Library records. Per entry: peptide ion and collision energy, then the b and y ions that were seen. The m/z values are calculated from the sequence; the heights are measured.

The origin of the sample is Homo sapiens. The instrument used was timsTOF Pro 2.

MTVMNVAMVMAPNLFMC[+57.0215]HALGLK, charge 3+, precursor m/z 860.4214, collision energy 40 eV
317.2183 53 y3
332.1638 22 b3
430.3024 20 y4
463.2043 21 b4
501.3395 68 y5
577.2473 39 b5
638.3984 49 y6
676.3157 49 b6
700.8625 100 y12++
736.3810 10 y13++
747.3528 9 b7
798.4291 41 y7
801.9013 58 y14++
851.4355 46 y15++
878.3932 37 b8
916.9557 39 y16++
929.4695 31 y8
952.4743 29 y17++
977.4617 39 b9
1002.0085 70 y18++
1059.0300 18 y19++
1076.5380 53 y9
1174.0845 37 y21++
1179.5393 11 b11
1189.6221 45 y10
1400.7178 23 y12
1471.7549 24 y13
1602.7953 46 y14

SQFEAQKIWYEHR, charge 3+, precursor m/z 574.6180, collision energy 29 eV
312.1779 25 y2
363.1663 67 b3
441.2205 41 y3
452.2272 57 y6++
492.2089 100 b4
516.2747 38 y7++
604.2838 68 y4
615.8226 75 y9++
641.3168 60 b10++
680.3439 26 y10++
691.3046 22 b6
753.8781 80 y11++
790.3631 92 y5
903.4471 48 y6
1031.5421 11 y7
1159.6007 14 y8
1230.6378 31 y9

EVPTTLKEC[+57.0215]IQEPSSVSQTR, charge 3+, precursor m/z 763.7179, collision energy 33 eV
246.1323 69 y4++
382.6985 44 y7++
404.2252 21 y3
431.2249 97 y8++
491.2572 77 y4
495.7462 25 y9++
528.2664 19 b5
559.7755 46 y10++
590.3256 36 y5
616.3175 12 y11++
641.3505 29 b6
650.3343 34 b11++
677.3577 77 y6
714.8556 35 b12++
763.3820 35 b13++
764.3897 53 y7
824.9016 48 y14++
861.4424 100 y8
881.4436 9 y15++
898.4880 32 b8
931.9675 9 y16++
943.4642 54 b17++
982.4913 30 y17++
990.4850 50 y9
1031.0177 45 y18++
1058.5187 10 b9
1118.5437 23 y10
1231.6277 11 y11
1299.6614 9 b11
1391.6583 10 y12
1428.7039 11 b12

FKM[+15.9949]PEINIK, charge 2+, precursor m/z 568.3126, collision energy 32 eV
276.1707 56 b2
374.2398 51 y3
423.2061 100 b3
649.3014 99 b5
713.4192 52 y6
860.4546 44 y7

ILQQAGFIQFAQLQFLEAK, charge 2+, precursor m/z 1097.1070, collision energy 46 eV
347.1925 92 y3
483.2926 17 b4
554.3297 73 b5
758.4196 38 b7
848.4876 100 y7
999.5622 76 b9
1146.6306 38 b10
1194.6517 21 y10
1322.7103 16 y11
1639.8843 17 y14

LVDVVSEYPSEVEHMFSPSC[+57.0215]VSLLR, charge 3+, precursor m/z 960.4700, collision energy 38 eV
328.1867 80 b3
427.2551 85 b4
587.3875 66 y5
939.4479 13 y16++
987.9742 100 y17++
1018.5350 11 y9
1069.5059 35 y18++
1177.5432 48 y20++
1218.5889 11 b11
1227.0774 28 y21++
1334.1251 33 y23++

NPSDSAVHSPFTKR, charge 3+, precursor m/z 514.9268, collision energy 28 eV
324.6950 28 y5++
368.2110 11 y6++
404.2616 39 y3
404.6828 21 b8++
414.1619 14 b4
436.7405 28 y7++
448.1989 10 b9++
486.2747 33 y8++
521.7933 52 y9++
551.3300 15 y4
565.3093 4 y10++
570.2595 14 b11++
572.2311 10 b6
622.8228 25 y11++
648.3828 52 y5
666.3387 100 y12++
735.4148 71 y6
872.4737 16 y7
1042.5792 5 y9

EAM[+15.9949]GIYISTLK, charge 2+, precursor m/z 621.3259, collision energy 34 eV
361.2445 47 y3
448.2766 100 y4
561.3607 66 y5
681.2913 67 b6
724.4240 16 y6
837.5081 17 y7
894.5295 59 y8